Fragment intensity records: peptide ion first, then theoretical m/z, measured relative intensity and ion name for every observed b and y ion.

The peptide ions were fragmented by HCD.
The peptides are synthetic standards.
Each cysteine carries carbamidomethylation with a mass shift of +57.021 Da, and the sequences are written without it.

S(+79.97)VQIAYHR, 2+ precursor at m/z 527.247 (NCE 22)
175.12/150[y1]  267.07/50[b2]  312.18/180[y2]  394.21/629[y6++]  395.13/320[b3]  443.75/220[y7++]  475.24/400[y3]  508.22/150[b4]
546.28/999[y4]  579.25/60[b5]  659.36/949[y5]  787.42/350[y6]  879.38/70[b7]

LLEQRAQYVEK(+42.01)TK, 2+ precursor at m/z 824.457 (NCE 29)
147.11/320[y1]  227.18/120[b2]  248.16/669[y2]  356.22/20[b3]  418.27/679[y3]  501.77/110[b8++]  547.31/480[y4]  615.83/30[b10++]
640.38/150[b5]  646.38/220[y5]  646.85/859[y10++]  700.88/150[b11++]  711.37/260[y11++]  751.40/110[b12++]  767.91/150[y12++]  809.44/240[y6]
839.47/370[b7]  937.50/40[y7]  1002.54/370[b8]  1008.54/160[y8]  1101.61/749[b9]  1164.64/30[y9]  1230.65/999[b10]  1400.75/579[b11]
1421.74/30[y11]  1501.80/280[b12]

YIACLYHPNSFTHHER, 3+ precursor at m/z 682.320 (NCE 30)
175.12/70[y1]  277.15/150[b2]  348.19/40[b3]  441.22/60[y3]  508.22/30[b4]  562.77/140[y9++]  578.28/50[y4]  631.29/150[y10++]
679.33/50[y5]  712.83/80[y11++]  769.37/90[y12++]  849.38/190[y13++]  884.90/999[y14++]  913.43/40[y7]  941.44/100[y15++]  1027.47/50[y8]
1124.52/539[y9]  1261.58/80[y10]

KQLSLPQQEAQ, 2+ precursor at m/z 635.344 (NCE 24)
147.08/180[y1]  218.11/140[y2]  257.16/30[b2]  347.16/40[y3]  370.24/150[b3]  398.24/20[b7++]  457.28/160[b4]  462.27/90[b8++]
475.21/60[y4]  526.79/360[b9++]  562.31/400[b10++]  570.36/999[b5]  667.41/20[b6]  700.33/659[y6]  795.47/160[b7]  813.41/50[y7]
900.44/30[y8]  923.53/130[b8]  1013.53/20[y9]  1052.57/200[b9]  1123.61/200[b10]

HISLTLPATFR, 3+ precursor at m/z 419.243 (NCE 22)
175.12/20[y1]  251.15/70[b2]  276.66/10[b5++]  296.17/999[y5++]  338.18/10[b3]  352.71/20[y6++]  423.24/110[y3]  451.27/50[b4]
494.27/170[y4]  552.31/330[b5]  591.32/769[y5]  665.40/150[b6]

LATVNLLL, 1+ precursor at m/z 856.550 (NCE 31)
185.13/161[b2]  245.19/172[y2]  286.18/494[b3]  358.27/40[y3]  385.24/161[b4]  472.31/71[y4]  499.29/676[b5]  612.37/999[b6]
725.46/242[b7]

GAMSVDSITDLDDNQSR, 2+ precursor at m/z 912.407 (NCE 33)
129.07/30[b2]  175.12/90[y1]  260.11/130[b3]  262.15/100[y2]  347.14/210[b4]  390.21/60[y3]  446.21/50[b5]  504.25/450[y4]
532.24/10[y9++]  561.23/30[b6]  619.28/360[y5]  648.27/30[b7]  734.31/300[y6]  761.35/20[b8]  847.39/410[y7]  848.38/90[y15++]
962.42/330[y8]  1063.47/999[y9]  1176.55/220[y10]  1263.58/350[y11]  1378.61/559[y12]  1477.68/110[y13]  1564.71/80[y14]

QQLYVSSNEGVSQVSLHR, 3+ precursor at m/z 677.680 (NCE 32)
175.12/220[y1]  257.12/180[b2]  312.18/170[y2]  370.21/100[b3]  413.73/90[y7++]  425.26/100[y3]  463.26/20[y8++]  491.78/70[y9++]
512.29/519[y4]  533.27/20[b4]  556.30/30[y10++]  611.36/340[y5]  613.32/90[y11++]  632.34/70[b5]  656.83/130[y12++]  700.35/430[y13++]
739.42/280[y6]  749.88/290[y14++]  826.45/999[y7]  831.42/200[y15++]  887.96/100[y16++]  925.52/110[y8]  982.54/420[y9]  1106.51/30[b10]
1111.59/110[y10]  1225.63/60[y11]  1312.66/30[y12]  1399.69/70[y13]

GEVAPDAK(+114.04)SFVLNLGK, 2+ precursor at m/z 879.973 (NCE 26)
147.11/10[y1]  187.07/50[b2]  204.13/60[y2]  286.14/260[b3]  317.22/40[y3]  357.18/140[b4]  431.26/60[y4]  454.23/10[b5]
544.35/80[y5]  569.26/10[b6]  595.85/10[y10++]  640.29/20[b7]  643.41/30[y6]  701.89/999[y12++]  737.41/340[y13++]  786.94/70[y14++]
790.48/30[y7]  851.46/20[y15++]  877.51/100[y8]  882.43/40[b8]  1116.53/20[b10]  1119.65/60[y9]  1190.69/40[y10]  1215.60/30[b11]
1305.72/30[y11]  1328.68/30[b12]  1402.77/370[y12]  1442.73/10[b13]  1473.81/40[y13]  1555.81/20[b14]